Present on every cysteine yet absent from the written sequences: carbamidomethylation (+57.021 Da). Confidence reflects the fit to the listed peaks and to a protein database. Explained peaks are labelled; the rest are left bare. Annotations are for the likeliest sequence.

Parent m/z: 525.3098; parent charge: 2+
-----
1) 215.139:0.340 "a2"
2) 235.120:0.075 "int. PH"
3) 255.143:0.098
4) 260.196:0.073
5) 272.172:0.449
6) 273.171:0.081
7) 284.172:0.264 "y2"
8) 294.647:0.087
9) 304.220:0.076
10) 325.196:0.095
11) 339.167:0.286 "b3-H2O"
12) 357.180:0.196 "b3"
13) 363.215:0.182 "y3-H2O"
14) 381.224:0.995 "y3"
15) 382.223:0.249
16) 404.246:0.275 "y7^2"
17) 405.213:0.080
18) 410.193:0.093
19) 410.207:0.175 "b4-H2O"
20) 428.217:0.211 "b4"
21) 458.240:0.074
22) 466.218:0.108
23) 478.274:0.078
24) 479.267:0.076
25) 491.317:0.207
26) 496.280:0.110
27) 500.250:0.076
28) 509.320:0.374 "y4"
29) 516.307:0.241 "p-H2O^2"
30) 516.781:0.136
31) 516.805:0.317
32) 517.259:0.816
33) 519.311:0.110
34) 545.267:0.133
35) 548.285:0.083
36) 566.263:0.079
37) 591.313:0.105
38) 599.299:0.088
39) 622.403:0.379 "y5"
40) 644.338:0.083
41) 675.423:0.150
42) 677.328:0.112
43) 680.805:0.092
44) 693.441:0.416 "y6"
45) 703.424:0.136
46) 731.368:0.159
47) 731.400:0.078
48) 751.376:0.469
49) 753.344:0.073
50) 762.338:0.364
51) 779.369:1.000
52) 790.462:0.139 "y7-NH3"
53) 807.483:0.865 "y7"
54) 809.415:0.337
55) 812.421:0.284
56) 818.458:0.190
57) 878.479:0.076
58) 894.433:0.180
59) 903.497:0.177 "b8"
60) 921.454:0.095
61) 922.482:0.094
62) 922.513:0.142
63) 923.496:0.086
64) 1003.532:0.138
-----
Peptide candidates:
1. ELNALKPHK | high
Modifications: none
Chemical formula: C47H80N14O13
Error: +2.0 ppm
Intensity explained: 40%
Cleavages seen: 7 of 8
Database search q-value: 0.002
Stretches of unproven order: E1-L2

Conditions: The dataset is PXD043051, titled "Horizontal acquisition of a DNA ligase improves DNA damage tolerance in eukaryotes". Species of origin: Adineta vaga. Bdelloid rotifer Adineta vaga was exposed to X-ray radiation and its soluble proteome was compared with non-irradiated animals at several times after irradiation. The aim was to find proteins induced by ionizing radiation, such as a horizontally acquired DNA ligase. Experimental condition: material: whole animal soluble protein extract. Digest: trypsin. Spectra from timsTOF Pro.